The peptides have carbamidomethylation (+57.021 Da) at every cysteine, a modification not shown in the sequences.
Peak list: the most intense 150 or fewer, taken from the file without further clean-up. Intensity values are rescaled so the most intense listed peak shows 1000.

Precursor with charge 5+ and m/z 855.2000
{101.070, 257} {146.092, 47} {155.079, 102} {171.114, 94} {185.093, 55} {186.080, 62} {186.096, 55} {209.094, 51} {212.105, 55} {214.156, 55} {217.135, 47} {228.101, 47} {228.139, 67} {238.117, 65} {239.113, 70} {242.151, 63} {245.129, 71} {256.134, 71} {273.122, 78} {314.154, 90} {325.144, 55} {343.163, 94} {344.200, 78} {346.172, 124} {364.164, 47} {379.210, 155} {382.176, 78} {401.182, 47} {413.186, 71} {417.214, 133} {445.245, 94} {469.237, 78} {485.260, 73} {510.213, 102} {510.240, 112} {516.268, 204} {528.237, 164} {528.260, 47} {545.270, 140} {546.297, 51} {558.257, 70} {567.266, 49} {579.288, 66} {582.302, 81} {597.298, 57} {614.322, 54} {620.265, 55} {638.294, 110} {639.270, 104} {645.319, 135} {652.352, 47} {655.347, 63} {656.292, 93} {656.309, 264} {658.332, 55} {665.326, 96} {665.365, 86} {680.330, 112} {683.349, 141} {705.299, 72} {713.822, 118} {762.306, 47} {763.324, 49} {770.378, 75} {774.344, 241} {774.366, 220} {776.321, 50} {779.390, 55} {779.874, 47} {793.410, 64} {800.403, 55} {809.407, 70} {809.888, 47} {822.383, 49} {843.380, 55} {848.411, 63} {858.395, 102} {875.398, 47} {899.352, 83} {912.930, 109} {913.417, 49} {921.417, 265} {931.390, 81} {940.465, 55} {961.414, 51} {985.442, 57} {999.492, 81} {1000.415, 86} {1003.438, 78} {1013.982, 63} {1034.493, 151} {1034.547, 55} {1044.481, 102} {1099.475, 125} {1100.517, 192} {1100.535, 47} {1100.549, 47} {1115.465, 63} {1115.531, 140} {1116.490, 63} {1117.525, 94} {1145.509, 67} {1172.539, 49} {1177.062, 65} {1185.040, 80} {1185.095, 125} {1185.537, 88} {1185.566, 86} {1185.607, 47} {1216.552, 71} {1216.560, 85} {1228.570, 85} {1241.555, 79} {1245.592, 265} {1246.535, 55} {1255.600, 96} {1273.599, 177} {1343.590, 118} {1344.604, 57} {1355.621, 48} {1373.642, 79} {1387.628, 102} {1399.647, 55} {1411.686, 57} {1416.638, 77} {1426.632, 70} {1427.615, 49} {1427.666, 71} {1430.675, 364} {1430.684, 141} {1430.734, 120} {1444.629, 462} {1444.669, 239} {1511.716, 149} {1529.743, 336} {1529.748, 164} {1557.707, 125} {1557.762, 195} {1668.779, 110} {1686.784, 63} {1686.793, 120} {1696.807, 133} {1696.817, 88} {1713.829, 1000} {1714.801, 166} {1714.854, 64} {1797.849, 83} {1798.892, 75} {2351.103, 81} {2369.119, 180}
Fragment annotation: nothing assigned
First choice: unknown

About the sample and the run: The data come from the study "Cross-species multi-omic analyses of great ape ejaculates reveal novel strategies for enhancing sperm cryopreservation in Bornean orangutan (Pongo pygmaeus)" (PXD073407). Species listed for the study: Pan troglodytes and Pongo pygmaeus. Conditions of this sample: material: seminal plasma. enzyme=trypsin. For these measurements the instrument was Orbitrap Fusion.